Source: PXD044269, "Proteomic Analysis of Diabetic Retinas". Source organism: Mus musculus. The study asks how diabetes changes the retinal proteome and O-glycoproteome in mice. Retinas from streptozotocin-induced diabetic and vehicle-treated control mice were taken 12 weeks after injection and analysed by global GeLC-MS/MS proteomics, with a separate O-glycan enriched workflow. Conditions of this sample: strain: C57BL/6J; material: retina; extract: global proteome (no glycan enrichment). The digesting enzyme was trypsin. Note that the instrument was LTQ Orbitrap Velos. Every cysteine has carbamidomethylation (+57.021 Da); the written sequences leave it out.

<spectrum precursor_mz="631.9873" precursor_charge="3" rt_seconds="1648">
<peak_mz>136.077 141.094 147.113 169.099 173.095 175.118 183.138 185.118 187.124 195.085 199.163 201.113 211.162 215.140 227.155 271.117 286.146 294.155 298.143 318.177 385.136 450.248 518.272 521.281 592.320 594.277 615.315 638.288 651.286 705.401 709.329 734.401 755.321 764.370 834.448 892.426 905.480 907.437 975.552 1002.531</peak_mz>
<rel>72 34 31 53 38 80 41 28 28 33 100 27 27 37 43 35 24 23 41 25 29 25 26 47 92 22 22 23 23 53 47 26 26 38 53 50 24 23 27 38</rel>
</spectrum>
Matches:
* DGQVGHGLQPAEIAAFQR, highly likely, 90%
Modified residues: none
Theoretical neutral mass: 1892.9493 Da
Mass error: -4.9 ppm
Matched intensity: 37%
Bond coverage: 10 of 17
Protein: Retinal guanylyl cyclase 2 (Gucy2f, Q5SDA5)
Residues: 1079-1096
Neutral mass: 1892.940 Da
Residues the ladder does not order: D1-G7, F16-Q17
Assignments: {"175.118": "y_1", "286.146": "y_2-17", "294.155": "internal-VGH", "450.248": "y_3", "521.281": "y_4", "592.320": "y_5", "651.286": "b_7", "705.401": "y_6", "764.370": "b_8", "834.448": "y_7", "892.426": "b_9", "905.480": "y_8", "1002.531": "y_9"}